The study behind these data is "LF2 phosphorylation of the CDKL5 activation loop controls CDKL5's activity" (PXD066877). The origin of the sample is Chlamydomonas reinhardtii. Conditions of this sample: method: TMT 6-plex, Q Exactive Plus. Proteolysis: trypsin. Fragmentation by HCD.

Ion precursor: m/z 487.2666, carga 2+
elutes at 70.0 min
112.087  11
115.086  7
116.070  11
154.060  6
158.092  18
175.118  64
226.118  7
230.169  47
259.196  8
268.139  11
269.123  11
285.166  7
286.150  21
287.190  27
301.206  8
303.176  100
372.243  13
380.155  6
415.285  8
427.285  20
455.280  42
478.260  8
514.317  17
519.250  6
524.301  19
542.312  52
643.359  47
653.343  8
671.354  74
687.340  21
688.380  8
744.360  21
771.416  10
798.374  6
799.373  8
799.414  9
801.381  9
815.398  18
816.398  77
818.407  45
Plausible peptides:
- (+229.16)-GPASEQR [99%]
Modifications: a TMT 6/10/11-plex tag on the N-terminus; Formula: C37[13C]4H69N12[15N]O14; Mass error: -0.5 ppm; Explained intensity: 70%; Bond coverage: 5 of 6; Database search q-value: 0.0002; Protein: EF-hand domain-containing protein (CHLRE_16g652400v5, A0A2K3CSY2); Order taken from the database: P2-A3
Fragment ions: 112.09: imm. R-NH3, 158.09: y1-NH3, 175.12: y1, 230.17: intact tag, 259.20: a1, 285.17: y2-H2O, 286.15: y2-NH3, 287.19: b1, 303.18: y2, 427.29: a3, 455.28: b3, 478.26: prec-H2O²⁺, 514.32: a4, 519.25: y4, 524.30: b4-H2O, 542.31: b4, 643.36: a5, 653.34: b5-H2O, 671.35: b5, 687.34: y6, 771.42: a6, 799.41: b6